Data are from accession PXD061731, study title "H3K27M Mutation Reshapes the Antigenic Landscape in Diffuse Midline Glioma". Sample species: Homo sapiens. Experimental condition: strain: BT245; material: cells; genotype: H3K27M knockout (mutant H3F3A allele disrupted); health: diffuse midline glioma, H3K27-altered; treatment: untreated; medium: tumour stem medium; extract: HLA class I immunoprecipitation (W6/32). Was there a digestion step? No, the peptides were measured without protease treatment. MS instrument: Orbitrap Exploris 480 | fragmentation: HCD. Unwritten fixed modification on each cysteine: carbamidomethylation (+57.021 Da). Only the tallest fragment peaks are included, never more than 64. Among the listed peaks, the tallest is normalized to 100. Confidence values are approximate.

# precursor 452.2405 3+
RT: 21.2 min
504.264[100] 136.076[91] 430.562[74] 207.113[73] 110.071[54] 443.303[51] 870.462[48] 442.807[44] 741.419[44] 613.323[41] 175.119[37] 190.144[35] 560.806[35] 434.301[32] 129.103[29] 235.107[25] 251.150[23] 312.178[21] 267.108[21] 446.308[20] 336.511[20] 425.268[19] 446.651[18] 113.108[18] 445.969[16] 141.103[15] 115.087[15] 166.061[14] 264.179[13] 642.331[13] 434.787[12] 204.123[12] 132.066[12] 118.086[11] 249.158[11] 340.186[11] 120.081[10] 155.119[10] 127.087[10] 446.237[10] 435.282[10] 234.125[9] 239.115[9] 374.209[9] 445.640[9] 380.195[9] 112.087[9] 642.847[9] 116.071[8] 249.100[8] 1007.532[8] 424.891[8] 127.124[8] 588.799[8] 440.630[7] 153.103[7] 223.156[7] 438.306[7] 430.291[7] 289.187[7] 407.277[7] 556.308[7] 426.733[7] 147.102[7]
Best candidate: AYIHEKGMIHR - very strong, 99%
Formula: C60H95N19O15S
Error: +1.5 ppm
Share of listed intensity explained: 53%
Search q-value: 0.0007
Source protein: eIF-2-alpha kinase GCN2 (EIF2AK4, Q9P2K8)
Position in protein: 837-847
Measured neutral mass: 1353.700 Da
Labelled peaks: 110.071: imm(H), 112.087: imm(R-NH3), 136.076: imm(Y), 175.119: y1, 207.113: a2, 223.156: int IH-CO, 234.125: b4-H2O(2+), 235.107: b2, 239.115: int HE-CO, 249.100: int HE-H2O, 251.150: int IH, 267.108: int HE, 312.178: y2, 336.511: y8(3+), 374.209: y9(3+), 380.195: int IHE, 426.733: y7-H2O(2+), 446.237: prec-H2O(3+), 504.264: y8(2+), 556.308: y4, 560.806: y9(2+), 613.323: y5, 741.419: y6, 870.462: y7